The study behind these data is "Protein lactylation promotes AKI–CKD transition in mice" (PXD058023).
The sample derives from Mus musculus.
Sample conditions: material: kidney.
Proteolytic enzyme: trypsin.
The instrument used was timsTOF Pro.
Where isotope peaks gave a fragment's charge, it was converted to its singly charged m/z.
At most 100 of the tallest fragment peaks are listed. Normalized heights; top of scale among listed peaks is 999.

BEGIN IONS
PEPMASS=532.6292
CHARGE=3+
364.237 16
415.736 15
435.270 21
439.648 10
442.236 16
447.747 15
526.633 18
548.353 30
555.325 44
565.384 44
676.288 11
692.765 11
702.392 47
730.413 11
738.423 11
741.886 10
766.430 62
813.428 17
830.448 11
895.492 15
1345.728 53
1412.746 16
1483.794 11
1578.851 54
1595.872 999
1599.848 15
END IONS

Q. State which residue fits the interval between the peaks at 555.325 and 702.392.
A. Gap 147.067: phenylalanine (F), residue mass 147.068.

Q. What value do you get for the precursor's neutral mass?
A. Applying (m/z − 1.00728) × 3 yields 1594.866 Da.

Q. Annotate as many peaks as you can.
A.
mz,ion
364.24,b3
415.74,y7^2+
435.27,b4
442.24,y4
447.75,b7^2+
526.63,p-H2O^3+
548.35,b5
555.33,y5
702.39,y6
766.43,b6
813.43,y7-NH3
830.45,y7
1345.73,y11
1595.87,p

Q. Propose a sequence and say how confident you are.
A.
  HIIALW(+31.99)QFLSAHK - high

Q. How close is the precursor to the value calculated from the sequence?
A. The m/z calculates to 532.6279, so the error is +2.4 ppm.

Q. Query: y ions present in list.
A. y4, y5, y6, y7 and y11.